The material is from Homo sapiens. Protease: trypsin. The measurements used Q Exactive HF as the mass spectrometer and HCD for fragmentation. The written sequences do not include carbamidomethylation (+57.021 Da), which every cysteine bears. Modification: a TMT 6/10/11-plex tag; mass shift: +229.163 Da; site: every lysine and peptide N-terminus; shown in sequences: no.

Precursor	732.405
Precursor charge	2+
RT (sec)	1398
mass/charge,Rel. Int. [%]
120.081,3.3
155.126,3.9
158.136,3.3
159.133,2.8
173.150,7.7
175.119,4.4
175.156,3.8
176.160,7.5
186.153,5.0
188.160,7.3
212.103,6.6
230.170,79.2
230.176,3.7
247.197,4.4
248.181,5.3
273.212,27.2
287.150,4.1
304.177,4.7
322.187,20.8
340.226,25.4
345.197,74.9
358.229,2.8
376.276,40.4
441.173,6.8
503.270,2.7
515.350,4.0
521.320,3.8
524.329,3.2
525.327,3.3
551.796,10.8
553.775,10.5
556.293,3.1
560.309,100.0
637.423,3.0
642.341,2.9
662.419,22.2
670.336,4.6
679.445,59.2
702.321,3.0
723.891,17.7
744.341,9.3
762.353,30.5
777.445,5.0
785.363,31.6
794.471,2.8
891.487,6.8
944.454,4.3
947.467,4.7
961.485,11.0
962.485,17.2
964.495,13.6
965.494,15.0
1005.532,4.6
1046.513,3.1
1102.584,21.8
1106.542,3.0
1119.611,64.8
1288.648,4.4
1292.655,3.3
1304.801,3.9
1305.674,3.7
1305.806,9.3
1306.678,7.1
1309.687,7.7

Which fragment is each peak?
* 376.276 = y1
* 679.445 = y3
* 794.471 = y4
* 1119.611 = y7
* 560.309 = y7²⁺
* 345.197 = b1
* 556.293 = b3
* 670.336 = b4
* 785.363 = b5
* 515.350 = y2-NH3
* 662.419 = y3-NH3
* 777.445 = y4-NH3
* 891.487 = y5-NH3
* 1005.532 = y6-NH3
* 503.270 = y6-NH3²⁺
* 1102.584 = y7-NH3
* 551.796 = y7-NH3²⁺
* 642.341 = a4
* 723.891 = prec-NH3²⁺
* 212.103 = int. PN
* 304.177 = int. FR
* 441.173 = int. PNND
* 744.341 = int. PNNDFR
* 120.081 = Imm-F
* 230.170 = intact tag

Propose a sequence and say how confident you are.
DPNNDFRK (99%)